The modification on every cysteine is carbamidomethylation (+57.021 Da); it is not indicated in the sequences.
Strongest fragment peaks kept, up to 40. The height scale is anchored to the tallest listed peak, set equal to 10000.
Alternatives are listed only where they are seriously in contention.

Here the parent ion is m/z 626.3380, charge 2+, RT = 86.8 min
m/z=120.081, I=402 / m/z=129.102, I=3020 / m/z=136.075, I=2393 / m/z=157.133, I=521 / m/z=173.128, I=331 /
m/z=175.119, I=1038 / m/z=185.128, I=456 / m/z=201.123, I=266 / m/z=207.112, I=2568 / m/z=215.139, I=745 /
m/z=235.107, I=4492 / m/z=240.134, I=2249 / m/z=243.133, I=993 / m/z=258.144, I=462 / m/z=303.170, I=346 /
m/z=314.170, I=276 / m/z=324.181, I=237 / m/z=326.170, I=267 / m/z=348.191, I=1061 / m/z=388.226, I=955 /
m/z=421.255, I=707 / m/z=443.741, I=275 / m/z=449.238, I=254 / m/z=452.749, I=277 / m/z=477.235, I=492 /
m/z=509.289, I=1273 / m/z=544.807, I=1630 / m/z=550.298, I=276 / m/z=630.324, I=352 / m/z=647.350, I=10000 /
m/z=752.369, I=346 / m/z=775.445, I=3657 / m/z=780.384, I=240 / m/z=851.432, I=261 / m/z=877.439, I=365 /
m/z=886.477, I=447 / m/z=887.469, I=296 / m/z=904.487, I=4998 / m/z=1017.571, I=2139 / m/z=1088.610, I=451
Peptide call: YAIEKPEVFR
Confidence: 99%
Lower-ranked matches: none in contention
Calculated monoisotopic mass: 1250.6659 Da; Backbone bonds with an ion: 8 of 9; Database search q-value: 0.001; Termini: one end was not made by the enzyme
Fragment annotation:
m/z=120.081, I=402 = immonium F / m/z=129.102, I=3020 = ? / m/z=136.075, I=2393 = immonium Y / m/z=157.133, I=521 = int. AI-CO / m/z=173.128, I=331 = ? /
m/z=175.119, I=1038 = y1 / m/z=185.128, I=456 = int. AI / m/z=201.123, I=266 = ? / m/z=207.112, I=2568 = a2 / m/z=215.139, I=745 = int. IE-CO /
m/z=235.107, I=4492 = b2 / m/z=240.134, I=2249 = int. EK-H2O / m/z=243.133, I=993 = int. IE / m/z=258.144, I=462 = int. EK / m/z=303.170, I=346 = b5++ /
m/z=314.170, I=276 = int. AIE / m/z=324.181, I=237 = y5++ / m/z=326.170, I=267 = int. PEV / m/z=348.191, I=1061 = b3 / m/z=388.226, I=955 = y6++ /
m/z=421.255, I=707 = y3 / m/z=443.741, I=275 = y7-H2O++ / m/z=449.238, I=254 = a4 / m/z=452.749, I=277 = y7++ / m/z=477.235, I=492 = b4 /
m/z=509.289, I=1273 = y8++ / m/z=544.807, I=1630 = y9++ / m/z=550.298, I=276 = y4 / m/z=630.324, I=352 = y5-NH3 / m/z=647.350, I=10000 = y5 /
m/z=752.369, I=346 = ? / m/z=775.445, I=3657 = y6 / m/z=780.384, I=240 = ? / m/z=851.432, I=261 = ? / m/z=877.439, I=365 = ? /
m/z=886.477, I=447 = y7-H2O / m/z=887.469, I=296 = y7-NH3 / m/z=904.487, I=4998 = y7 / m/z=1017.571, I=2139 = y8 / m/z=1088.610, I=451 = y9

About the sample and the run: The proteins had been digested by trypsin. Fragmentation mode: HCD.